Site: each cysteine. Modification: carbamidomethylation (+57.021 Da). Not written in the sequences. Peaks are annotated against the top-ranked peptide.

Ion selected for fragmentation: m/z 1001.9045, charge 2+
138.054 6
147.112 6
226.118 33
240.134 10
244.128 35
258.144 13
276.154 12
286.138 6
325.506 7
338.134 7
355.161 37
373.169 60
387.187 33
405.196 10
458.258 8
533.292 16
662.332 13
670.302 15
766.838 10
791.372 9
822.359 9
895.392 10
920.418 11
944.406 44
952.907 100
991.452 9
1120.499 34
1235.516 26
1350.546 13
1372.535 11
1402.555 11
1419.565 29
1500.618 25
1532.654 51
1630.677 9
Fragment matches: y1 +K 147.112, y2 +E 276.154, y3 +E 405.196, y4 +K 533.292, y5 +E 662.332, y6 +E 791.372, y7 +E 920.418, y8 +A 991.452, y9 +E 1120.499, y10 +D 1235.516, y11 +D 1350.546, b2 +DK 244.128, b3 +E 373.169, y2-H2O 258.144, y3-H2O 387.187, y12-H3PO4 1419.565, y13-H3PO4 1532.654, y13-H3PO4^2+ 766.838, y15-H3PO4^2+ 895.392, b2-H2O 226.118, b3-H2O 355.161, b6-H3PO4 670.302, b12-H3PO4 1372.535, b13-H3PO4 1500.618, precursor-H3PO4^2+ 952.907
ID: DKEIS[+79.9663]DDEAEEEKEEK (99%)
Monoisotopic mass: 2001.7940 Da; Error: +0.2 ppm; Intensity explained: 84%; Cleavages seen: 13 of 15; Measured neutral mass: 2001.794 Da; Order not shown by the fragments: D1-K2, I4-S5

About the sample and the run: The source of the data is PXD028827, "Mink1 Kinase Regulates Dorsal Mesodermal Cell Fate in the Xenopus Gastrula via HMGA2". The sample derives from Xenopus tropicalis. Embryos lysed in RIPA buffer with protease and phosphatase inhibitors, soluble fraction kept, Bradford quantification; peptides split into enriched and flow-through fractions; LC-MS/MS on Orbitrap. The sample: material: whole embryo lysate, soluble fraction; genotype: mink1 crispant; treatment: Cas9 with mink1 sgRNA injection; time: stage 12. Run on LTQ Orbitrap Elite.